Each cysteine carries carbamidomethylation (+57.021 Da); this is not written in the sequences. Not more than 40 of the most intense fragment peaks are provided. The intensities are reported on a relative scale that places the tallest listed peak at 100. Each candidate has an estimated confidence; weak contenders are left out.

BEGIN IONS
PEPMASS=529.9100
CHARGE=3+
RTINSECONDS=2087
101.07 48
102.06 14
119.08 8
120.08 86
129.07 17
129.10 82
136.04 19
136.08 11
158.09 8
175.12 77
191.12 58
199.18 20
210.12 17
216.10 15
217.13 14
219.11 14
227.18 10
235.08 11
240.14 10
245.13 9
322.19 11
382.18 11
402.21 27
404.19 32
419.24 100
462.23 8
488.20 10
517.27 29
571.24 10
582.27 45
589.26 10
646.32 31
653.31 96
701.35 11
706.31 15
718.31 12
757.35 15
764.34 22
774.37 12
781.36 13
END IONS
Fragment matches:
101.07 → immonium Q
102.06 → immonium E
120.08 → immonium F
158.09 → y1-NH3
175.12 → y1
191.12 → a2
210.12 → y3(2+)
217.13 → internal PF-CO
219.11 → b2
235.08 → internal AM[Dioxidation]
245.13 → internal PF
322.19 → y2
402.21 → y3-NH3
419.24 → y3
462.23 → b4
488.20 → internal KDED
582.27 → y4
653.31 → y5
706.31 → b6
764.34 → y6-NH3
781.36 → y6
Match: AFKDEDTQAM[Dioxidation]PFR (0.90)
Modifications: dioxidation on M10
Error: +2.9 ppm
Matched intensity: 66%
Backbone bonds with an ion: 9 of 12
Precursor neutral mass: 1586.708 Da
Order not shown by the fragments: A1-F2, K3-D4, E5-D6

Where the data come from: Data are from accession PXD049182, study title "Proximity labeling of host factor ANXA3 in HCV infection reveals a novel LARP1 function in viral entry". Sample details: organism: Homo sapiens; hepatitis C virus; strain: Huh7.5; material: cell lysate streptavidin pull-down; extract: biotinylated proteins, streptavidin enrichment, in-gel trypsin digest. Enzyme used for proteolysis: trypsin. Mass spectrometer: Q Exactive. Fragmentation method: HCD.